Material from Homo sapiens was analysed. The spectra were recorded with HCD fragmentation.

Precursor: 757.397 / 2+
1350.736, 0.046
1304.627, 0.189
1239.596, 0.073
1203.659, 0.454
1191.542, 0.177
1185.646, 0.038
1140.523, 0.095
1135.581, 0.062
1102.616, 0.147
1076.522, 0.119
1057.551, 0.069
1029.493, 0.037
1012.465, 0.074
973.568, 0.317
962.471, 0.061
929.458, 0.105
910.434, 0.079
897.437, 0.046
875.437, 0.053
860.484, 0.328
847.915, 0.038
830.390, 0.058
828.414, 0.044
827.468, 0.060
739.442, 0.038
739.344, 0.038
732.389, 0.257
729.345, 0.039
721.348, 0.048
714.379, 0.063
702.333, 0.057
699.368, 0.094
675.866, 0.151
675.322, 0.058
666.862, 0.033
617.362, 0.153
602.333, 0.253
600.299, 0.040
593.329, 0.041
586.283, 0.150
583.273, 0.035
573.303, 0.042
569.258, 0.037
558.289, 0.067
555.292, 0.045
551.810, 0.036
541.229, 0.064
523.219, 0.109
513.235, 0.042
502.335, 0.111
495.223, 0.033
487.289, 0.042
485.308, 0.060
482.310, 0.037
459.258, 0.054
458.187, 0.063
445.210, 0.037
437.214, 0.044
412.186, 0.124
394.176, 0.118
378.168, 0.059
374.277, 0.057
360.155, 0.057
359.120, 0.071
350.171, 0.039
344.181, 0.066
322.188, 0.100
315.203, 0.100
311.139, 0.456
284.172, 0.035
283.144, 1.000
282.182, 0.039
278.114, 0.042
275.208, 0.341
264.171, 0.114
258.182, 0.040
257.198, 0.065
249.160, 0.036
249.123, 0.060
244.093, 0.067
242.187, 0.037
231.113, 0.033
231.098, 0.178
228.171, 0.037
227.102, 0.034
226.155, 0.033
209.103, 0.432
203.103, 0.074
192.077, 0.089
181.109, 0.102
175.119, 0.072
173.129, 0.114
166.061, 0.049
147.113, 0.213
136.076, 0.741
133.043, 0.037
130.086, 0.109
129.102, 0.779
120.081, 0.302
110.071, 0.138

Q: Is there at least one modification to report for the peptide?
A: The answer is no.

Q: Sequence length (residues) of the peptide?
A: The peptide is 12 residues long.

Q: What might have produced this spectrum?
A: YFTELKDDQVKK
Probability correct: 99%
Also possible: none close

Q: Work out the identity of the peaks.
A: [(120.08, "imm(F)"), (129.10, "y1-18"), (130.09, "y1-17"), (136.08, "imm(Y)"), (147.11, "y1"), (203.10, "internal-TE-28"), (228.17, "internal-VK"), (231.10, "internal-TE"), (231.11, "internal-FT-18"), (242.19, "internal-LK"), (244.09, "internal-DQ"), (249.12, "internal-FT"), (257.20, "y2-18"), (258.18, "y2-17"), (275.21, "y2"), (283.14, "a2"), (311.14, "b2"), (344.18, "internal-TEL"), (359.12, "internal-DDQ"), (360.16, "internal-FTE-18"), (374.28, "y3"), (378.17, "internal-FTE"), (394.18, "b3-18"), (412.19, "b3"), (458.19, "internal-DDQV"), (485.31, "y4-17"), (487.29, "y8^2+"), (502.34, "y4"), (513.24, "a4"), (523.22, "b4-18"), (541.23, "b4"), (551.81, "y9^2+"), (593.33, "y10-18^2+"), (602.33, "y10^2+"), (617.36, "y5"), (666.86, "y11-18^2+"), (675.87, "y11^2+"), (714.38, "y6-18"), (732.39, "y6"), (860.48, "y7"), (897.44, "b7"), (973.57, "y8"), (1012.47, "b8"), (1102.62, "y9"), (1140.52, "b9"), (1185.65, "y10-18"), (1203.66, "y10"), (1239.60, "b10"), (1350.74, "y11")]

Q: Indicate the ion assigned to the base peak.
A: m/z 283.144: a2, the first 2 residues (YF), charge 1+, minus CO.

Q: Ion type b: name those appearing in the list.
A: b2, b3, b4, b7, b8, b9 and b10.

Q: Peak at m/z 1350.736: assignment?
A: The peak at m/z 1350.736 is the ion y11, which here means the last 11 residues (FTELKDDQVKK), charge 1+.

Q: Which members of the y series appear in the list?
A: y1, y2, y3, y4, y5, y6, y7, y8, y9, y10 and y11.